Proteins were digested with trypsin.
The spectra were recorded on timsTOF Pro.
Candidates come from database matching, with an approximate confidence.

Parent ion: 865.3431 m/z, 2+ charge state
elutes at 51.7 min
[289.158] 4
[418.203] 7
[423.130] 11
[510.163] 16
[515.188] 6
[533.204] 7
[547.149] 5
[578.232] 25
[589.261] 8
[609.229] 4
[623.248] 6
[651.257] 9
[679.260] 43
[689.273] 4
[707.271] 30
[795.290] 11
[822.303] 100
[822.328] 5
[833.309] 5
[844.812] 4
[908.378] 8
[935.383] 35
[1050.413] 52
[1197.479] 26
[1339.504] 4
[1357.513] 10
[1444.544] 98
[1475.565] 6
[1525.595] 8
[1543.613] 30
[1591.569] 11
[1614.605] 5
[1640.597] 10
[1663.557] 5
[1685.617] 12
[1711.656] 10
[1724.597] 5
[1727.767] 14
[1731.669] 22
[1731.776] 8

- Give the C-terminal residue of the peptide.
  R, that is, arginine.

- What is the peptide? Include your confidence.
  * DAVSC[+57.0215]FDIDEC[+57.0215]EGGR (prob. 99%)

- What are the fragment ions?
  y3 = 289.158, y4 = 418.203, internal-C[+57.0215]FD = 423.130, internal-SC[+57.0215]FD = 510.163, b5-H2O = 515.188, b5 = 533.204, y5 = 578.232, y11++ = 679.260, y6-H2O = 689.273, y6 = 707.271, b7 = 795.290, y7 = 822.303, b8 = 908.378, y8 = 935.383, y9 = 1050.413, y10 = 1197.479, y11-H2O = 1339.504, y11 = 1357.513, y12 = 1444.544, y13-H2O = 1525.595, y13 = 1543.613

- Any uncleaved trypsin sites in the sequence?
  It has none.